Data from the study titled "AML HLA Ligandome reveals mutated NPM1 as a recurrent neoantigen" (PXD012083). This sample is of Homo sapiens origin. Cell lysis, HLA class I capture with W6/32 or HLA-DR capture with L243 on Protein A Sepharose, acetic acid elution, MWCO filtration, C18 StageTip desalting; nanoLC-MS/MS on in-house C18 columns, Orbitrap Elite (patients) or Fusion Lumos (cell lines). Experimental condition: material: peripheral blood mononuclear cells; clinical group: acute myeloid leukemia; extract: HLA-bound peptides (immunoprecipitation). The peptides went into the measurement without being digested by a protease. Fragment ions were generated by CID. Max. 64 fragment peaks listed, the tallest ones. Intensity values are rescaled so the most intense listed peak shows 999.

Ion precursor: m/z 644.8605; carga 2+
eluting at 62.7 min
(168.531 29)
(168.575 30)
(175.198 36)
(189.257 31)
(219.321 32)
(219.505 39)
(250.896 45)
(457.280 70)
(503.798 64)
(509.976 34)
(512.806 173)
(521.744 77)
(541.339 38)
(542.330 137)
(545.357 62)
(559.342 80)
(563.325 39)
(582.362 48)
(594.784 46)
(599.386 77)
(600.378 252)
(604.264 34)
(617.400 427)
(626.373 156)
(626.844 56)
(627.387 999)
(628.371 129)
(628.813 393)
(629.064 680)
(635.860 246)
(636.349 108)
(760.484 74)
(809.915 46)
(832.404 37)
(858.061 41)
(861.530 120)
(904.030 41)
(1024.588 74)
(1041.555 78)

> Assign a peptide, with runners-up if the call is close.
YTYTSKALITK (99%)

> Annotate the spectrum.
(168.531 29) none
(168.575 30) none
(175.198 36) none
(189.257 31) none
(219.321 32) none
(219.505 39) none
(250.896 45) none
(457.280 70) none
(503.798 64) y9-H2O²⁺
(509.976 34) none
(512.806 173) y9²⁺
(521.744 77) none
(541.339 38) none
(542.330 137) none
(545.357 62) y5
(559.342 80) none
(563.325 39) y10²⁺
(582.362 48) none
(594.784 46) none
(599.386 77) none
(600.378 252) none
(604.264 34) none
(617.400 427) none
(626.373 156) none
(626.844 56) none
(627.387 999) none
(628.371 129) none
(628.813 393) none
(629.064 680) none
(635.860 246) prec-H2O²⁺
(636.349 108) prec-NH3²⁺
(760.484 74) y7
(809.915 46) none
(832.404 37) none
(858.061 41) none
(861.530 120) y8
(904.030 41) none
(1024.588 74) y9
(1041.555 78) b9

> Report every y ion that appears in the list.
y5, y7, y8, y9 and y10.

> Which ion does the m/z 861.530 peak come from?
The ion at m/z 861.530 is y8, corresponding to the last 8 residues (TSKALITK), charge 1+.

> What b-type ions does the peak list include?
b9.

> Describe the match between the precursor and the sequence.
Taking 644.8610 as the calculated m/z, the error equals -0.8 ppm.